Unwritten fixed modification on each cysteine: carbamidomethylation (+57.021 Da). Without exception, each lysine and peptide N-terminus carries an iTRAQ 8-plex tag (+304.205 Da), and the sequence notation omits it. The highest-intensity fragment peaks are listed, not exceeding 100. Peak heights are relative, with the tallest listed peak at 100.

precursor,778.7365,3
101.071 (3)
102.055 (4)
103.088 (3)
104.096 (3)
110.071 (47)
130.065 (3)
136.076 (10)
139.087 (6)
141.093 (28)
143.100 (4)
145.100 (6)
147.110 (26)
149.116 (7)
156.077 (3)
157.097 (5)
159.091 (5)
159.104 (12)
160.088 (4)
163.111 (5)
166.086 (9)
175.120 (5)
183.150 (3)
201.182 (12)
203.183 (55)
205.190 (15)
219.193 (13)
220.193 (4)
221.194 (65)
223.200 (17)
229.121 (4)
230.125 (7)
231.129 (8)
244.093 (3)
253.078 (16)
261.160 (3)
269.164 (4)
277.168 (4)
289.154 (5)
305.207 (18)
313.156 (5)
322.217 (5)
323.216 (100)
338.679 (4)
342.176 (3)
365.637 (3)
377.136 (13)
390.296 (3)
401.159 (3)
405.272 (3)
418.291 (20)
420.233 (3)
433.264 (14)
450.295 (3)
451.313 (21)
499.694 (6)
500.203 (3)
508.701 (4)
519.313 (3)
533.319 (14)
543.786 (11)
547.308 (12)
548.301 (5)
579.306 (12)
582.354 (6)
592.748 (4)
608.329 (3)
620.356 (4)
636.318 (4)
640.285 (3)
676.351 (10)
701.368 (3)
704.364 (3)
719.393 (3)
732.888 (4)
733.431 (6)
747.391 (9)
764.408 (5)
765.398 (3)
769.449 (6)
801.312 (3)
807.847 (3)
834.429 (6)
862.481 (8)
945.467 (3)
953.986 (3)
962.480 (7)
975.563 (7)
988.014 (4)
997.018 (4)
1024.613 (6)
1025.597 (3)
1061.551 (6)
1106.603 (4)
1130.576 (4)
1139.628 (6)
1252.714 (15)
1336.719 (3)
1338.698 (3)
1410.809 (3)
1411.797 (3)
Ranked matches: unassigned

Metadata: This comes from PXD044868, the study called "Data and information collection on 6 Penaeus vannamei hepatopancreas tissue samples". Species of origin: Penaeus vannamei. Experimental condition: material: hepatopancreas; treatment: white spot syndrome virus infection; time: 12 h post infection. Proteins were digested with trypsin. Run on Q Exactive HF.